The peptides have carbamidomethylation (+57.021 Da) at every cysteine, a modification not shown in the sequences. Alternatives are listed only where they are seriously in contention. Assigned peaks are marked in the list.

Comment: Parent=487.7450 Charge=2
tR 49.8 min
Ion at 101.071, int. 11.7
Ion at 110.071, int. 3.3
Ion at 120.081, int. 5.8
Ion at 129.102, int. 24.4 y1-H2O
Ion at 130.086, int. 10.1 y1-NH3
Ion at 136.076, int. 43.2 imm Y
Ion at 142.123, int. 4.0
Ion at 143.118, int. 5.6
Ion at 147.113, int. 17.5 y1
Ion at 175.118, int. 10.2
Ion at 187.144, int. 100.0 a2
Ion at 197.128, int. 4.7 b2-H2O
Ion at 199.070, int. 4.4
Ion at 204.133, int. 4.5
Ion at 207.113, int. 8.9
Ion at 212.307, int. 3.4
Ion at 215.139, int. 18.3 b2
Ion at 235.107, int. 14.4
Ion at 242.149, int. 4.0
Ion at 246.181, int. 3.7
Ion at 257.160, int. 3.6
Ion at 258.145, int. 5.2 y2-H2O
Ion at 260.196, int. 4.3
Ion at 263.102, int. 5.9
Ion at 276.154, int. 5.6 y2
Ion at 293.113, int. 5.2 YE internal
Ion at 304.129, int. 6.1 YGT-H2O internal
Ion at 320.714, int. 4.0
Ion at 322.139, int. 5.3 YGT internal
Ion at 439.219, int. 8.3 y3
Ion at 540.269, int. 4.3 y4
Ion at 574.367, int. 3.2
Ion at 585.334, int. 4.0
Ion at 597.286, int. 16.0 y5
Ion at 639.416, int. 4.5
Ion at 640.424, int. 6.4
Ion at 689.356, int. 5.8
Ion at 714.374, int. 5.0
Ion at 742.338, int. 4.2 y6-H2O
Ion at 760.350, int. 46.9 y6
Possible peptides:
  TLYGTYEK (0.99)
Monoisotopic mass: 973.4757 Da
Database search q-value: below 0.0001

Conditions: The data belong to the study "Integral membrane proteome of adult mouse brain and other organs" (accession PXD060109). The sample comes from Mus musculus. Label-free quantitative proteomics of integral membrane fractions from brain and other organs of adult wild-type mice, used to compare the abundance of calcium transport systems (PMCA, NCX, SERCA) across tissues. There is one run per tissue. Sample conditions: genotype: wild type; material: bladder; extract: integral membrane fraction (carbonate-extracted); time: adult. The proteins had been digested by trypsin.